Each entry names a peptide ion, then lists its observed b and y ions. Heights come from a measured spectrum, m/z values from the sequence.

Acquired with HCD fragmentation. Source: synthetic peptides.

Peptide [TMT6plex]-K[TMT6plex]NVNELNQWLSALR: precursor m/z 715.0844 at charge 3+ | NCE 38
MZ 175.119 INT 52 = y1
MZ 288.203 INT 7 = y2
MZ 294.218 INT 10 = b1 2+
MZ 351.239 INT 34 = b2 2+
MZ 359.240 INT 8 = y3
MZ 400.773 INT 22 = b3 2+
MZ 446.272 INT 27 = y4
MZ 457.795 INT 48 = b4 2+
MZ 522.316 INT 100 = b5 2+
MZ 559.356 INT 28 = y5
MZ 578.858 INT 35 = b6 2+
MZ 635.880 INT 41 = b7 2+
MZ 699.909 INT 52 = b8 2+
MZ 745.436 INT 24 = y6
MZ 792.949 INT 9 = b9 2+
MZ 800.539 INT 3 = b3
MZ 849.491 INT 4 = b10 2+
MZ 873.494 INT 13 = y7
MZ 893.007 INT 2 = b11 2+
MZ 914.582 INT 5 = b4
MZ 928.525 INT 1 = b12 2+
MZ 985.067 INT 10 = b13 2+
MZ 987.537 INT 25 = y8
MZ 1043.625 INT 5 = b5
MZ 1100.621 INT 11 = y9
MZ 1156.709 INT 2 = b6
MZ 1229.664 INT 5 = y10
MZ 1270.752 INT 3 = b7
MZ 1343.707 INT 7 = y11
MZ 1398.811 INT 1 = b8
MZ 1442.775 INT 1 = y12
MZ 1556.818 INT 3 = y13

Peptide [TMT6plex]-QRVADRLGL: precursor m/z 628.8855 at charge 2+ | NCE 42
MZ 132.102 INT 15 = y1
MZ 189.123 INT 27 = y2
MZ 302.207 INT 5 = y3
MZ 342.721 INT 6 = b4 2+
MZ 358.229 INT 27 = b1
MZ 400.235 INT 95 = b5 2+
MZ 450.275 INT 5 = y8 2+
MZ 458.309 INT 100 = y4
MZ 478.285 INT 31 = b6 2+
MZ 514.330 INT 18 = b2
MZ 534.827 INT 5 = b7 2+
MZ 563.338 INT 33 = b8 2+
MZ 573.336 INT 42 = y5
MZ 644.373 INT 18 = y6
MZ 684.435 INT 8 = b4
MZ 743.441 INT 22 = y7
MZ 799.462 INT 73 = b5

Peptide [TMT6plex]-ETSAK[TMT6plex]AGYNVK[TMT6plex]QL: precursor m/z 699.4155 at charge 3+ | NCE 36
MZ 359.213 INT 65 = b1
MZ 460.260 INT 19 = b2
MZ 488.297 INT 42 = b5 2+
MZ 523.816 INT 42 = b6 2+
MZ 547.292 INT 19 = b3
MZ 552.327 INT 35 = b7 2+
MZ 617.418 INT 54 = y3
MZ 618.330 INT 12 = b4
MZ 633.858 INT 42 = b8 2+
MZ 690.880 INT 100 = b9 2+
MZ 716.487 INT 19 = y4
MZ 739.958 INT 23 = y9 2+
MZ 740.414 INT 50 = b10 2+
MZ 775.477 INT 19 = y10 2+
MZ 818.993 INT 31 = y11 2+
MZ 830.530 INT 38 = y5
MZ 869.517 INT 62 = y12 2+
MZ 993.593 INT 8 = y6
MZ 1050.615 INT 31 = y7
MZ 1121.652 INT 27 = y8
MZ 1380.752 INT 12 = b9

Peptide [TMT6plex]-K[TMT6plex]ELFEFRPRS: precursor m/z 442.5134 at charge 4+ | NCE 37
MZ 106.050 INT 2 = y1
MZ 180.106 INT 2 = y3 2+
MZ 258.156 INT 3 = y4 2+
MZ 262.151 INT 2 = y2
MZ 294.218 INT 8 = b1 2+
MZ 331.690 INT 100 = y5 2+
MZ 358.739 INT 60 = b2 2+
MZ 359.204 INT 31 = y3
MZ 396.212 INT 1 = y6 2+
MZ 415.281 INT 63 = b3 2+
MZ 469.746 INT 2 = y7 2+
MZ 470.283 INT 4 = b7 3+
MZ 488.815 INT 38 = b4 2+
MZ 502.634 INT 5 = b8 3+
MZ 515.305 INT 2 = y4
MZ 526.288 INT 8 = y8 2+
MZ 553.337 INT 58 = b5 2+
MZ 590.809 INT 3 = y9 2+
MZ 626.871 INT 3 = b6 2+
MZ 662.373 INT 1 = y5
MZ 716.471 INT 1 = b2
MZ 791.416 INT 1 = y6
MZ 829.555 INT 1 = b3

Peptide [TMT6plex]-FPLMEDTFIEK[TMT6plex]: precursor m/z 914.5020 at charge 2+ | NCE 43
MZ 376.276 INT 62 = y1
MZ 377.239 INT 100 = b1
MZ 474.291 INT 17 = b2
MZ 505.318 INT 37 = y2
MZ 587.375 INT 20 = b3
MZ 618.402 INT 20 = y3
MZ 718.416 INT 9 = b4
MZ 765.471 INT 10 = y4
MZ 847.459 INT 4 = b5
MZ 866.518 INT 12 = y5
MZ 962.485 INT 12 = b6
MZ 981.545 INT 5 = y6
MZ 1063.533 INT 4 = b7
MZ 1110.588 INT 3 = y7
MZ 1210.602 INT 2 = b8
MZ 1241.629 INT 3 = y8
MZ 1323.686 INT 1 = b9
MZ 1451.765 INT 2 = y10

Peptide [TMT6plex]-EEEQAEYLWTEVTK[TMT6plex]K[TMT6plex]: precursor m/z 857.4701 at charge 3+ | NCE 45
MZ 359.213 INT 29 = b1
MZ 367.270 INT 2 = y2 2+
MZ 376.276 INT 34 = y1
MZ 417.794 INT 3 = y3 2+
MZ 467.328 INT 4 = y4 2+
MZ 488.255 INT 36 = b2
MZ 531.850 INT 1 = y5 2+
MZ 582.374 INT 3 = y6 2+
MZ 617.298 INT 52 = b3
MZ 675.413 INT 2 = y7 2+
MZ 731.955 INT 1 = y8 2+
MZ 733.534 INT 13 = y2
MZ 745.357 INT 69 = b4
MZ 816.394 INT 52 = b5
MZ 834.581 INT 17 = y3
MZ 933.650 INT 10 = y4
MZ 945.436 INT 100 = b6
MZ 1062.692 INT 6 = y5
MZ 1108.500 INT 34 = b7
MZ 1163.740 INT 10 = y6
MZ 1221.584 INT 13 = b8
MZ 1349.819 INT 4 = y7
MZ 1407.663 INT 1 = b9
MZ 1462.903 INT 1 = y8

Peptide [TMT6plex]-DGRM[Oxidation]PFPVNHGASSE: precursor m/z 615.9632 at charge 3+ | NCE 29
MZ 148.060 INT 47 = y1
MZ 235.092 INT 36 = y2
MZ 279.664 INT 17 = b3 2+
MZ 322.124 INT 17 = y3
MZ 345.197 INT 33 = b1
MZ 353.181 INT 14 = b4 2+
MZ 450.183 INT 9 = y5
MZ 475.242 INT 11 = b6 2+
MZ 573.302 INT 41 = b8 2+
MZ 587.242 INT 16 = y6
MZ 630.324 INT 100 = b9 2+
MZ 698.853 INT 44 = b10 2+
MZ 727.364 INT 19 = b11 2+
MZ 762.883 INT 17 = b12 2+
MZ 806.399 INT 7 = b13 2+
MZ 849.915 INT 7 = b14 2+
MZ 897.406 INT 11 = y9
MZ 1141.527 INT 6 = y11

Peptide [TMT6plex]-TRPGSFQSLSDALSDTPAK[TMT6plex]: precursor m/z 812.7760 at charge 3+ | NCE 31
MZ 272.686 INT 13 = y3 2+
MZ 323.210 INT 3 = y4 2+
MZ 376.276 INT 13 = y1
MZ 447.313 INT 9 = y2
MZ 487.319 INT 2 = b2
MZ 502.280 INT 4 = b7 2+
MZ 544.366 INT 78 = y3
MZ 545.796 INT 8 = b8 2+
MZ 602.338 INT 11 = b9 2+
MZ 645.413 INT 38 = y4
MZ 645.854 INT 9 = b10 2+
MZ 703.367 INT 100 = b11 2+
MZ 738.886 INT 72 = b12 2+
MZ 760.440 INT 22 = y5
MZ 795.428 INT 48 = b13 2+
MZ 838.944 INT 16 = b14 2+
MZ 847.472 INT 51 = y6
MZ 875.494 INT 1 = b6
MZ 896.457 INT 56 = b15 2+
MZ 946.981 INT 23 = b16 2+
MZ 960.556 INT 12 = y7
MZ 1003.552 INT 2 = b7
MZ 1031.026 INT 2 = b18 2+
MZ 1031.593 INT 12 = y8
MZ 1090.584 INT 2 = b8
MZ 1146.620 INT 4 = y9
MZ 1203.668 INT 3 = b9
MZ 1233.652 INT 5 = y10
MZ 1290.700 INT 2 = b10
MZ 1405.727 INT 6 = b11
MZ 1433.769 INT 1 = y12
MZ 1476.764 INT 5 = b12
MZ 1561.827 INT 1 = y13
MZ 1589.849 INT 2 = b13
MZ 1791.907 INT 2 = b15

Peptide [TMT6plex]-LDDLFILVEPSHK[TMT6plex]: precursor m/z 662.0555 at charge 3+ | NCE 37
MZ 257.171 INT 22 = y2 2+
MZ 300.687 INT 14 = y3 2+
MZ 343.254 INT 3 = b1
MZ 349.213 INT 34 = y4 2+
MZ 376.276 INT 28 = y1
MZ 413.735 INT 2 = y5 2+
MZ 458.281 INT 4 = b2
MZ 463.269 INT 1 = y6 2+
MZ 513.335 INT 19 = y2
MZ 519.811 INT 2 = y7 2+
MZ 573.308 INT 20 = b3
MZ 600.367 INT 16 = y3
MZ 686.392 INT 40 = b4
MZ 697.419 INT 84 = y4
MZ 826.462 INT 18 = y5
MZ 833.461 INT 100 = b5
MZ 925.530 INT 13 = y6
MZ 946.545 INT 67 = b6
MZ 1038.615 INT 6 = y7
MZ 1059.629 INT 28 = b7
MZ 1151.699 INT 1 = y8
MZ 1158.697 INT 6 = b8
MZ 1287.740 INT 5 = b9

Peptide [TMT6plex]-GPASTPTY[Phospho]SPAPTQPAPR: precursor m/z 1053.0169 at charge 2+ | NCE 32
MZ 175.119 INT 8 = y1
MZ 272.172 INT 39 = y2
MZ 287.192 INT 43 = b1
MZ 343.209 INT 3 = y3
MZ 384.244 INT 4 = b2
MZ 440.262 INT 61 = y4
MZ 455.282 INT 36 = b3
MZ 542.314 INT 46 = b4
MZ 568.320 INT 14 = y5
MZ 643.361 INT 100 = b5
MZ 669.368 INT 3 = y6
MZ 731.840 INT 5 = y13 2+
MZ 766.421 INT 74 = y7
MZ 837.458 INT 4 = y8
MZ 841.462 INT 5 = b7
MZ 909.925 INT 8 = y17 2+
MZ 934.510 INT 28 = y9
MZ 1021.543 INT 18 = y10
MZ 1084.491 INT 8 = b8
MZ 1171.523 INT 10 = b9
MZ 1264.572 INT 2 = y11
MZ 1339.613 INT 32 = b11
MZ 1365.620 INT 3 = y12
MZ 1462.673 INT 55 = y13
MZ 1537.714 INT 2 = b13
MZ 1563.720 INT 12 = y14
MZ 1650.752 INT 8 = y15
MZ 1665.772 INT 7 = b14
MZ 1818.842 INT 6 = y17
MZ 1833.862 INT 5 = b16
MZ 1930.915 INT 2 = b17